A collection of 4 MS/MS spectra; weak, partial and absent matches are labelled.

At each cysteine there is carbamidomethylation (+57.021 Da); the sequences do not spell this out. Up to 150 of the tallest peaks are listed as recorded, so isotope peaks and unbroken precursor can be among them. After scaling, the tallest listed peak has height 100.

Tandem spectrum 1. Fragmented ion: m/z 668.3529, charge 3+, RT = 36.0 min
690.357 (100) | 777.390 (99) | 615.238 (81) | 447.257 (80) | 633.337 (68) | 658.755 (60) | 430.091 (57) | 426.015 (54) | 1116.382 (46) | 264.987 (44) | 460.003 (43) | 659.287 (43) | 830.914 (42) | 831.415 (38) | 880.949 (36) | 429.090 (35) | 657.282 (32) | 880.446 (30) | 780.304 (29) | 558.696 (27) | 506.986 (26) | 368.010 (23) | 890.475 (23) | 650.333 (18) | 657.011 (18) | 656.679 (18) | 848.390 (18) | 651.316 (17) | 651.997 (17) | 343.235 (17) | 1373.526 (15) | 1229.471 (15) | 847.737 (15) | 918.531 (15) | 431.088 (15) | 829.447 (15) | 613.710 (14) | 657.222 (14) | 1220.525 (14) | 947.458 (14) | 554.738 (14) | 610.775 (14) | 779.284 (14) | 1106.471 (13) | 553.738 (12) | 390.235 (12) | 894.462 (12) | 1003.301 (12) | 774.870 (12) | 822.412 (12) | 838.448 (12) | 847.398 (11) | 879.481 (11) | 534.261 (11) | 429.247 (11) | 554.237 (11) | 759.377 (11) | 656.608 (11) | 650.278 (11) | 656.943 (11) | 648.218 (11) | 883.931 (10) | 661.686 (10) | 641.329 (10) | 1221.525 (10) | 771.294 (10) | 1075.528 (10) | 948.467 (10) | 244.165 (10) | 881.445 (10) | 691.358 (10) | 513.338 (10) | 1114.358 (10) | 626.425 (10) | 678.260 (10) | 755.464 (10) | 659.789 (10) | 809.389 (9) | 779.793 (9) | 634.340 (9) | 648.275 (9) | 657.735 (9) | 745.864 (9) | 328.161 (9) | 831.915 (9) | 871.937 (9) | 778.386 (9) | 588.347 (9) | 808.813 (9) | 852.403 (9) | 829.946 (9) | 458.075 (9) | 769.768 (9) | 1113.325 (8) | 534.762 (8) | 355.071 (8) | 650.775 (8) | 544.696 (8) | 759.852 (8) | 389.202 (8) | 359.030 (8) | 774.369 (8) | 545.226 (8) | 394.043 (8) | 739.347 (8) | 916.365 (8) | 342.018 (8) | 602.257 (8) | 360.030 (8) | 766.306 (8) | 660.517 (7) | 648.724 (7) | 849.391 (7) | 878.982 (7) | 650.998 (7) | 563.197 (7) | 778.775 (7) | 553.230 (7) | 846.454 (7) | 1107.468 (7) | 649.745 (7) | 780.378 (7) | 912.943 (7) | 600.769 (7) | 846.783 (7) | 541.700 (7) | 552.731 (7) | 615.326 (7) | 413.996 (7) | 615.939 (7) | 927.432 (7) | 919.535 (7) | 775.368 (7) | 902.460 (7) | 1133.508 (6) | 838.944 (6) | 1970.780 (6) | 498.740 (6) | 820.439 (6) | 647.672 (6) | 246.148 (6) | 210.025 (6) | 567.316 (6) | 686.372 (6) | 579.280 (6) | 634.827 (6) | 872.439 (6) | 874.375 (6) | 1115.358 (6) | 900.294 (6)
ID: NNVELANTGTAYEIGIVPK
Reliability: strong
Also possible: none close
Mods: none
Chemical formula: C88H143N23O30
Cleavages seen: 8 of 18
Order not shown by the fragments: N1-V3, E4-A6, N7-A11, G15-I16, P18-K19
Labelled peaks:
y2: 244.17
y3: 343.24
y5: 513.34
y6: 626.43
y7: 755.46
y8: 918.53
y16^2: 838.45
b3: 328.16
b6: 641.33
y16-H2O^2: 829.45
y17-H2O^2: 878.98
y17-NH3^2: 879.48
y16-H2O^2 iso1: 829.95
y16^2 iso1: 838.94
y8 iso1: 919.54

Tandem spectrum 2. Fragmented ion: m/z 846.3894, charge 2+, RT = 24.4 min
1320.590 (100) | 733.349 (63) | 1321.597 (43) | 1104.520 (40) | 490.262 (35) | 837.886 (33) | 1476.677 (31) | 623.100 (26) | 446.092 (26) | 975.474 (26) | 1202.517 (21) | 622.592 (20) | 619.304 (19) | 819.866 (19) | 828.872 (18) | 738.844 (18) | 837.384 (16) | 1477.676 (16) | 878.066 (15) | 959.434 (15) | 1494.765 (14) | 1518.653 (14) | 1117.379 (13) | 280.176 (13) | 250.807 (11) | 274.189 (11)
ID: SQGVSEEELNESIDR
Reliability: very strong
Also possible: none close
Mods: none
Chemical formula: C67H110N20O31
Cleavages seen: 7 of 14
Order not shown by the fragments: S1-Q2, G3-V4, S5-E6, E8-L9, S12-R15
Labelled peaks:
y4: 490.26
y5: 619.30
y6: 733.35
y8: 975.47
y9: 1104.52
y11: 1320.59
y13: 1476.68
y13^2: 738.84
b9: 959.43
b11: 1202.52
parent-H2O^2: 837.38
parent-H2O^2 iso1: 837.89
y11 iso1: 1321.60
y13 iso1: 1477.68

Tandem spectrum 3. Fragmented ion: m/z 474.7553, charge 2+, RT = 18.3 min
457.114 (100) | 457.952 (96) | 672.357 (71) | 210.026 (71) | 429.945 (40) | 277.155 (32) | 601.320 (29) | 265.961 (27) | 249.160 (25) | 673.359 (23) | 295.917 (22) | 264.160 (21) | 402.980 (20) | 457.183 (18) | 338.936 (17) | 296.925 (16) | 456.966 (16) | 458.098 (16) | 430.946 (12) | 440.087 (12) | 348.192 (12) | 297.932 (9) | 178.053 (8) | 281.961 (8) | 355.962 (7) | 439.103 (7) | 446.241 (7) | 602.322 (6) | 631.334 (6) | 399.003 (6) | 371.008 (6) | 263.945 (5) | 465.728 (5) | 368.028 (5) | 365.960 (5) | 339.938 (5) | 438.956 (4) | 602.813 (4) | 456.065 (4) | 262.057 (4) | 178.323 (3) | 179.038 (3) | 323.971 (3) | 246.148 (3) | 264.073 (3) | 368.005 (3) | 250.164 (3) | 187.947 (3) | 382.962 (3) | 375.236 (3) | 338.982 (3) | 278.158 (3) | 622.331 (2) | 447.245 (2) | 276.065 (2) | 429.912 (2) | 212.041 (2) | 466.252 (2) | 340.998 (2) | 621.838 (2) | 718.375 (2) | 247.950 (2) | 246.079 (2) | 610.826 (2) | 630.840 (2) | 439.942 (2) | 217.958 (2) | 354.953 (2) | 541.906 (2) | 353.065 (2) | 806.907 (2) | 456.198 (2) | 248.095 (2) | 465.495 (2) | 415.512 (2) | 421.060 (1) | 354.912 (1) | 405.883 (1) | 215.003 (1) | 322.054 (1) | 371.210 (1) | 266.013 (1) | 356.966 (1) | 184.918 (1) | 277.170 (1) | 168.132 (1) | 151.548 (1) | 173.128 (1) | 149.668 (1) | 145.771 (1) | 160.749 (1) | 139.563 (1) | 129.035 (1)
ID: YLAPVEEK
Reliability: weak
Also possible: none close
Labelled peaks:
y5: 601.32
y6: 672.36
b2: 277.16
b3: 348.19
a2: 249.16
a2 iso1: 250.16
b2 iso1: 278.16
y5 iso1: 602.32
y6 iso1: 673.36

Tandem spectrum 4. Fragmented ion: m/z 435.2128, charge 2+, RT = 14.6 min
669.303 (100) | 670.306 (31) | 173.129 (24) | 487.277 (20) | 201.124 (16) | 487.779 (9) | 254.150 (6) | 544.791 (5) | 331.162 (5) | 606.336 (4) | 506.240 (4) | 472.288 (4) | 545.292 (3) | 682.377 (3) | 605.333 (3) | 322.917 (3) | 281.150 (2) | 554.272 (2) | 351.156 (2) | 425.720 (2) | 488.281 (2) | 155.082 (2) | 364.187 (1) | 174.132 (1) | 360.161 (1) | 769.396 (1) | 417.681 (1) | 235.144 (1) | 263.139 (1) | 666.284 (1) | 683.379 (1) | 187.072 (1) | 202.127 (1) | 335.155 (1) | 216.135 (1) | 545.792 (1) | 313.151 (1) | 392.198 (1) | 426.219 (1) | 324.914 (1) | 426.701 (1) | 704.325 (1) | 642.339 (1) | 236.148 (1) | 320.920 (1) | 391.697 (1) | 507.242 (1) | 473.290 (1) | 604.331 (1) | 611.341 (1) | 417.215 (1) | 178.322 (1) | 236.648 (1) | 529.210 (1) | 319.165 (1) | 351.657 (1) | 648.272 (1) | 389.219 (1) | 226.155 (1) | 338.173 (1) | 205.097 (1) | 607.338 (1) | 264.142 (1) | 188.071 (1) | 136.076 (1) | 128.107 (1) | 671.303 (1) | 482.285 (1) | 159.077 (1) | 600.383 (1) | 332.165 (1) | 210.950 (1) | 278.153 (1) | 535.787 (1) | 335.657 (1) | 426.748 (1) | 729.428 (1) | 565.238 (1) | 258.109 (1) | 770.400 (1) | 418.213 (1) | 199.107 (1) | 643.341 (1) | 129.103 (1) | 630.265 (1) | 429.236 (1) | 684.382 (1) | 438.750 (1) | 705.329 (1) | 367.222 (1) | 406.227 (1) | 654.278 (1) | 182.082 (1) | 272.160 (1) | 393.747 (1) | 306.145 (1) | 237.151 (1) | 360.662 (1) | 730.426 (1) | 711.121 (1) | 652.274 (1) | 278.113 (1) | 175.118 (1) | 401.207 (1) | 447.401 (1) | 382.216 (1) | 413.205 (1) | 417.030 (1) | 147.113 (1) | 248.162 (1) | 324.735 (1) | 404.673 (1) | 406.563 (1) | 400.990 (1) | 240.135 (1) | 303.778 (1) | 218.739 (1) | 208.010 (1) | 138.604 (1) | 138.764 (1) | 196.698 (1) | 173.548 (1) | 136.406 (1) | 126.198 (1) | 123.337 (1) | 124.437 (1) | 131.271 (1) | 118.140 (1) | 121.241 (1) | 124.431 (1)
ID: SIYNNMK
Reliability: moderate
Also possible: none close
Labelled peaks:
y1: 147.11
y2: 278.15
y3: 392.20
y4: 506.24
y5: 669.30
y5^2: 335.16
y6^2: 391.70
b2: 201.12
b3: 364.19
y1-H2O: 129.10
y5-NH3: 652.27
a2: 173.13
parent-NH3^2: 426.70
YN internal: 278.11
imm Y: 136.08
a2 iso1: 174.13
b2 iso1: 202.13
y5^2 iso1: 335.66
y4 iso1: 507.24
y5 iso1: 670.31
y5 iso2: 671.30

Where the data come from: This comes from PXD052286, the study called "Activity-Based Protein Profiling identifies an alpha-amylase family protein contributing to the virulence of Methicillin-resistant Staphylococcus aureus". The biological source of the sample is Staphylococcus aureus. Protein digestion was performed with trypsin. Mass spectrometer: LTQ Orbitrap. Fragmentation method: CID.